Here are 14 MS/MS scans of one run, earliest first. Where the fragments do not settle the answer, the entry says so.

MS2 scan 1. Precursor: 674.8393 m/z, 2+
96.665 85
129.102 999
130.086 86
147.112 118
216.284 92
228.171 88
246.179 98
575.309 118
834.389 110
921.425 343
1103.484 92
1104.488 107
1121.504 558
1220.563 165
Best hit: KVAESSGDSGANVK [98%]
Calculated monoisotopic mass: 1347.6630 Da
Bonds covered: 7 of 13
Measured neutral mass: 1347.664 Da
Residues whose order the peaks leave open: A3-E4, S6-D8, S9-N12
Fragment assignments:
y1-H2O 129.102
y1-NH3 130.086
y1 147.112
b2 228.171
y2 246.179
y6 575.309
y9 834.389
y10 921.425
b12 1103.484
y12-NH3 1104.488
y12 1121.504
y13 1220.563

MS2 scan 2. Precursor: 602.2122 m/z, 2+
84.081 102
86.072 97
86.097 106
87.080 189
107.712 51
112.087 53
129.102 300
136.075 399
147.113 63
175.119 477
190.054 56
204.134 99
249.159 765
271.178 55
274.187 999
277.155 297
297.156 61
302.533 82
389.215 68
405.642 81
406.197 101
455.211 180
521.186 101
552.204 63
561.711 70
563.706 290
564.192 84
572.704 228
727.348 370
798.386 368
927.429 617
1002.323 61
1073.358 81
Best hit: no reliable match
Measured neutral mass: 1202.410 Da

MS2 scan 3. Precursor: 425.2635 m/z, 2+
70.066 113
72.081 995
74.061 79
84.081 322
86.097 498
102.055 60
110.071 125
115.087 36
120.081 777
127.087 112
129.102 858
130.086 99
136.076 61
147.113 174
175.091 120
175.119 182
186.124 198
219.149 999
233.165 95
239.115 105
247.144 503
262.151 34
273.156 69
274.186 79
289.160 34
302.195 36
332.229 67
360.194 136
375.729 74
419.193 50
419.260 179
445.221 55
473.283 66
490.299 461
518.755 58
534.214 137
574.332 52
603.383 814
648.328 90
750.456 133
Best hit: VFLASGKK [95%]
Calculated monoisotopic mass: 848.5120 Da
Bonds covered: 6 of 7
Measured neutral mass: 848.512 Da
Residues whose order the peaks leave open: G6-K7
Fragment assignments:
imm V 72.081
imm K-NH3 84.081
imm L/I 86.097
imm F 120.081
y1-H2O 129.102
y1-NH3 130.086
y1 147.113
internal-GK 186.124
a2 219.149
b2 247.144
internal-SGK 273.156
y6(2+) 302.195
y3 332.229
y7(2+) 375.729
y4 419.260
y5 490.299
y6 603.383
y7 750.456

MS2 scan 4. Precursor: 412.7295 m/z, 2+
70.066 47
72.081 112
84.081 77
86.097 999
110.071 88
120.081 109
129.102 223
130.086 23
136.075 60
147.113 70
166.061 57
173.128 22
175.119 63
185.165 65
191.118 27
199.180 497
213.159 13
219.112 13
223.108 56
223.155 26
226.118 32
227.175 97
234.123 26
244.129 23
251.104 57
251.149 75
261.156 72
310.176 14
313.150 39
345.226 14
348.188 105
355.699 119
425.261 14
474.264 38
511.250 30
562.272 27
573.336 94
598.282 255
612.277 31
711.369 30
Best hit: LLSSYNK [40%]; alternatively IISSYNK [40%]
Mass alone cannot separate the I and L versions.
Measured neutral mass: 823.444 Da
Fragment assignments (top candidate):
imm K-NH3 84.081
imm L/I 86.097
y1-H2O 129.102
y1-NH3 130.086
imm Y 136.075
y1 147.113
a2 199.180
internal-SY-CO 223.108
b2 227.175
y2-NH3 244.129
internal-SY 251.104
y2 261.156
y4 511.250
y5 598.282
y6 711.369

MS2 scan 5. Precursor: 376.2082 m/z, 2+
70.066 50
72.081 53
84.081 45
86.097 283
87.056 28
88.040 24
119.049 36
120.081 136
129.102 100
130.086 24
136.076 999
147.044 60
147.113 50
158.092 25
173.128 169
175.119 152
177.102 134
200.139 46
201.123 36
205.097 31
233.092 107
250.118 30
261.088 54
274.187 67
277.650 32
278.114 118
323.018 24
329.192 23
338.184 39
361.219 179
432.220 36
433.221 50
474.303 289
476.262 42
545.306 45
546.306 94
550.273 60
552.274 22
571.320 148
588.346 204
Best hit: YGGLSVR [85%]
Calculated monoisotopic mass: 750.4024 Da
Bonds covered: 5 of 6
Measured neutral mass: 750.402 Da
Residues whose order the peaks leave open: none
Fragment assignments:
imm V 72.081
imm L/I 86.097
imm Y 136.076
y1-NH3 158.092
internal-LS-CO 173.128
y1 175.119
internal-LS 201.123
a3 250.118
y2 274.187
b3 278.114
y3 361.219
y4 474.303
y6-NH3 571.320
y6 588.346

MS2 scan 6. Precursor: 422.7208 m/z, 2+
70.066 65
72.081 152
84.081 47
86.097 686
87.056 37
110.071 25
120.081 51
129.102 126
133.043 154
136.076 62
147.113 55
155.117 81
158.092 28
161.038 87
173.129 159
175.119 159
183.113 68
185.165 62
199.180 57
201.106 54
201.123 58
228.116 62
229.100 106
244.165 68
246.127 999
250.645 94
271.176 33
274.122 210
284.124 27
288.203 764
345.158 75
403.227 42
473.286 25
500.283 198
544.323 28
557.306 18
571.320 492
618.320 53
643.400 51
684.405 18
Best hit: C[Carbamidomethyl]LAPDLR [95%]
Calculated monoisotopic mass: 843.4273 Da
Bonds covered: 6 of 6
Measured neutral mass: 843.427 Da
Residues whose order the peaks leave open: none
Fragment assignments:
imm P 70.066
imm L/I 86.097
a1 133.043
y1-NH3 158.092
y1 175.119
a2 246.127
y4(2+) 250.645
y2-NH3 271.176
b2 274.122
internal-APD 284.124
y2 288.203
b3 345.158
y3 403.227
y4 500.283
y5 571.320
y6 684.405

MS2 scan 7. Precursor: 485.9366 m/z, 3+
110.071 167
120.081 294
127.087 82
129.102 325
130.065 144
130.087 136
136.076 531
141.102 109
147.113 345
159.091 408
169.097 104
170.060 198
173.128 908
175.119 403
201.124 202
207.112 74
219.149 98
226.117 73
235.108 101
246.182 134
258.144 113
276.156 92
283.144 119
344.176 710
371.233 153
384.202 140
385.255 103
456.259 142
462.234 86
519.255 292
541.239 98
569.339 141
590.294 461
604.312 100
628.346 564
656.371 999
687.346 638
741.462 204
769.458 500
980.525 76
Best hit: unidentified
Measured neutral mass: 1454.788 Da

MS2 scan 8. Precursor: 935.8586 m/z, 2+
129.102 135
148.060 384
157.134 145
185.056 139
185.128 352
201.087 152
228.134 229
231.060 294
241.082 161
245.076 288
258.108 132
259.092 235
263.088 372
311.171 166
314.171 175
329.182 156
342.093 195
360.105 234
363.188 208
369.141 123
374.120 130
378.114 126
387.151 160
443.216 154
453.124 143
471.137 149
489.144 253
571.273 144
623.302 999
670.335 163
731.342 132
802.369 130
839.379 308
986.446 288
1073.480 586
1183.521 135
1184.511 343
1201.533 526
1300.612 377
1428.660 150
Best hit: unassigned
Measured neutral mass: 1869.703 Da

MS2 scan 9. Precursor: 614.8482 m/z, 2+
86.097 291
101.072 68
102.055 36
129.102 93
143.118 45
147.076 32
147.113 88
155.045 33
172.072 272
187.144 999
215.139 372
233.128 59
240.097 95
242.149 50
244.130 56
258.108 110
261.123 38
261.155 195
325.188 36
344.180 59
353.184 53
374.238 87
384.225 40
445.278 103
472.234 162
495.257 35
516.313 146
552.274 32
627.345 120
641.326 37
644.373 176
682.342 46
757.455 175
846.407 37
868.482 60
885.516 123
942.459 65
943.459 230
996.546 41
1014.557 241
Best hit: TLQELLDLQR [40%]; alternatively TLEQLLDLQR [20%]
Two adjacent residues could be the other way round.
Measured neutral mass: 1227.682 Da
Fragment assignments (top candidate):
imm L/I 86.097
imm Q 101.072
imm E 102.055
a2 187.144
b2 215.139
internal-QE-H2O 240.097
internal-LQ 242.149
internal-QE 258.108
b3-H2O 325.188
b4 472.234
y5-NH3 627.345
y5 644.373
y6 757.455
y7-H2O 868.482
y8-H2O 996.546
y8 1014.557

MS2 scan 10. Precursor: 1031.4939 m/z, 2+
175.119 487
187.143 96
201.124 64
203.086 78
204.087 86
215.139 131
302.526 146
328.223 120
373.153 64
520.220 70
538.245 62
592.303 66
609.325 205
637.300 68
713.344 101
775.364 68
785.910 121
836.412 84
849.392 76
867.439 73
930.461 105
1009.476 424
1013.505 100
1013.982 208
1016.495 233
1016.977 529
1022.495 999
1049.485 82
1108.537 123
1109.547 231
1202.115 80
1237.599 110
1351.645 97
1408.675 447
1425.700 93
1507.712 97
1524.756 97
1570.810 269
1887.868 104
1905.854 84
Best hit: no reliable match
Measured neutral mass: 2060.973 Da

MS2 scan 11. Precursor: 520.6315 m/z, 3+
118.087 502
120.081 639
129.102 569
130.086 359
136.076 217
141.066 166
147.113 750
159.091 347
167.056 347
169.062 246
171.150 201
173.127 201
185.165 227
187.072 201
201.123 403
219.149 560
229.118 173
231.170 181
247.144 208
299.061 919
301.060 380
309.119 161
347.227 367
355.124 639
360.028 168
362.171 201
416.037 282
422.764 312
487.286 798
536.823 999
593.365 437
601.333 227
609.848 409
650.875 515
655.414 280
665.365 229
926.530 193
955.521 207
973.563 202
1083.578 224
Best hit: no peptide assigned
Measured neutral mass: 1558.873 Da

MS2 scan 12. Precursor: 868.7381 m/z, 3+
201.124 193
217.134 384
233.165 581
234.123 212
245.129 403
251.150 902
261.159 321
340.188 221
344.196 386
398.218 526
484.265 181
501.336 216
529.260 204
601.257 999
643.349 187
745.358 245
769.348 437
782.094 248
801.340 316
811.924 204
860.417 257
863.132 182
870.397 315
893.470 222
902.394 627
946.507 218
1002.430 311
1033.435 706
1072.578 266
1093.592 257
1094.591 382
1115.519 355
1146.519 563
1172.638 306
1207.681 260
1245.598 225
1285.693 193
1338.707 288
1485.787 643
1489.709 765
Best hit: unknown
Measured neutral mass: 2603.192 Da

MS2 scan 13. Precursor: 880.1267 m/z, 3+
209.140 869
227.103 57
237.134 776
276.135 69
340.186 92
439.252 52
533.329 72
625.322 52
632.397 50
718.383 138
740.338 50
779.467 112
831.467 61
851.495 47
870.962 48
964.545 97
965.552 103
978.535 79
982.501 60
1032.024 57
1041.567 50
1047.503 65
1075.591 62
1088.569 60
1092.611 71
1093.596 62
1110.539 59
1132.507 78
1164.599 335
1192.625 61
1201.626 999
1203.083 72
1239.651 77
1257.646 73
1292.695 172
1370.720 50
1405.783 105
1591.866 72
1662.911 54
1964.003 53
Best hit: unidentified
Measured neutral mass: 2637.358 Da

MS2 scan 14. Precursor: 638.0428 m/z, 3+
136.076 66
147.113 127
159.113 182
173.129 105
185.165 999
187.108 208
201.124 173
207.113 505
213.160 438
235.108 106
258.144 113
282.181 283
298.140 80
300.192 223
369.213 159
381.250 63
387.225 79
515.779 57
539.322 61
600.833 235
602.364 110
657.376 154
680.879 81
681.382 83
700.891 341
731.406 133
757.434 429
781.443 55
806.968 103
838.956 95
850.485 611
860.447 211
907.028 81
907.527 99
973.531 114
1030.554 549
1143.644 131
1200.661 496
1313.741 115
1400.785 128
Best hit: unknown
Measured neutral mass: 1911.107 Da

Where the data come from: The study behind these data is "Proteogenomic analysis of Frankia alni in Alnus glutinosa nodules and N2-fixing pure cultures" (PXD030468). Pellets lysed in LDS buffer with bead-beating, short SDS-PAGE, single-band in-gel reduction, iodoacetamide alkylation and trypsin digestion. NanoLC C18 60 min gradient on a Q Exactive HF, Top20 data-dependent acquisition, spectral counting. Sample conditions: organism: Frankia alni; strain: ACN14a. Peptides were produced with trypsin as the protease. The experiment used Q Exactive HF as its mass spectrometer.